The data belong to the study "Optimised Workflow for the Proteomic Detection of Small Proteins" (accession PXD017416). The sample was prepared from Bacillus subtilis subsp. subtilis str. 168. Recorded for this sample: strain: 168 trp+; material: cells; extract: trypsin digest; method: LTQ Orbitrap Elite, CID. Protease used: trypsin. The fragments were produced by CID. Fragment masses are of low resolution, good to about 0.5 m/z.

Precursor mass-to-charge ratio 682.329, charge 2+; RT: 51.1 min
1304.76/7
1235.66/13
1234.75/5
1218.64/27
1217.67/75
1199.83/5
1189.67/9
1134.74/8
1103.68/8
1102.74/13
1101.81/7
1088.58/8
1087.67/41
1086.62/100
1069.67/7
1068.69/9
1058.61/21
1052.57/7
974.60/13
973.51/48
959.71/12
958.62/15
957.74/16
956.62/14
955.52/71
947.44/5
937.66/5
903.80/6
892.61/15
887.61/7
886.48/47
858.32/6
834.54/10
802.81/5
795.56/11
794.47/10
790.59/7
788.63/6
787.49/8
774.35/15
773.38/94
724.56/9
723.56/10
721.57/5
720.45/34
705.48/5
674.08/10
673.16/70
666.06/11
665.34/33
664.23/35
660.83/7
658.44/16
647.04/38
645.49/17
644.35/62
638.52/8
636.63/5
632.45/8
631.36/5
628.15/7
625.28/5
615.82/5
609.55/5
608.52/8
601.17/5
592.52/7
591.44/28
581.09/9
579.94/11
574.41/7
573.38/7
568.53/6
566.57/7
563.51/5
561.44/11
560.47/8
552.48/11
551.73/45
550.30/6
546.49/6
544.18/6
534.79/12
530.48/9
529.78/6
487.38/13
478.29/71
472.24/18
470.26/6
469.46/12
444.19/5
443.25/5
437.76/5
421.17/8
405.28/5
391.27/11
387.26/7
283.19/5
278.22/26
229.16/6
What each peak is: 278.22: y2 +MK, 391.27: y3 +L, 478.29: y4 +S, 591.44: y5 +I, 720.45: y6 +E, 892.61: y8 +GD, 472.24: b3 +(cam)-REE, 644.35: b5 +GD, 773.38: b6 +E, 886.48: b7 +I, 973.51: b8 +S, 487.38: b8^2+, 1086.62: b9 +L, 1217.67: b10 +M, 573.38: y5-H2O, 574.41: y5-NH3, 955.52: b8-H2O, 1058.61: a9, 1189.67: a10, 673.16: precursor-H2O^2+, 592.52: y5 isotope, 645.49: b5 isotope, 721.57: y6 isotope, 774.35: b6 isotope, 887.61: b7 isotope, 956.62: b8-H2O isotope, 974.60: b8 isotope, 1087.67: b9 isotope, 1218.64: b10 isotope
Peptide: (cam)-REEGDEISLMK
Match probability: 0.30
Not ruled out: REE(cam)GDEISLMK, probability 0.20; RE(cam)EGDEISLMK, probability 0.10
The fragments leave the site open.
Observed mass: 1362.643 Da